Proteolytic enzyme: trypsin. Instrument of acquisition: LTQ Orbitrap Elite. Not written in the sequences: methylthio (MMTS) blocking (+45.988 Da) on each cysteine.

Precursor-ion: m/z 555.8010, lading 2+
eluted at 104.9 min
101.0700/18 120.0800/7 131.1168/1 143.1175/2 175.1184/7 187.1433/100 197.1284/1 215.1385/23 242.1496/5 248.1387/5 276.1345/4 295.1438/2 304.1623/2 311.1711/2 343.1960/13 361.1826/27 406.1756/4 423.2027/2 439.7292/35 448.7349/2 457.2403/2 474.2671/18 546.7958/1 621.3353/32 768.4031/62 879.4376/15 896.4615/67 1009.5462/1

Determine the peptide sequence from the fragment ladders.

Precursor: m/z 555.8010; charge: 2+; neutral mass: 1109.587 Da.

Reading from the C-terminal end, the y series starts at water plus a proton (19.018):
y1 175.1184: +156.1006 = R
y2 304.1623: +129.0439 = E
y3 361.1826: +57.0203 = G
y4 474.2671: +113.0845 = L/I
y5 621.3353: +147.0682 = F
y6 768.4031: +147.0678 = F
y7 896.4615: +128.0584 = Q
y8 1009.5462: +113.0847 = L/I
Subtract the last y ion from the whole peptide (MH+): 101.05 = T

We read the b series from the N-terminus, starting from a proton (1.007):
b2 215.1385: +214.1312 = a gap that could be L/I + T
b3 343.1960: +128.0575 = Q

Match = TLQFFIGER, mass (calc.) = 1109.587 Da. Caveat: nothing in these steps tells L from I.

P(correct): 99%
Peak annotations: 101.0700 = Imm-Q | 120.0800 = Imm-F | 175.1184 = y1 | 187.1433 = a2 | 197.1284 = b2-H2O | 215.1385 = b2 | 242.1496 = internal LQ | 248.1387 = internal QF-CO | 276.1345 = internal QF | 295.1438 = internal FF | 304.1623 = y2 | 311.1711 = y5++ | 343.1960 = b3 | 361.1826 = y3 | 423.2027 = internal QFF | 439.7292 = y7-H2O++ | 448.7349 = y7++ | 457.2403 = y4-NH3 | 474.2671 = y4 | 546.7958 = precursor-H2O++ | 621.3353 = y5 | 768.4031 = y6 | 879.4376 = y7-NH3 | 896.4615 = y7 | 1009.5462 = y8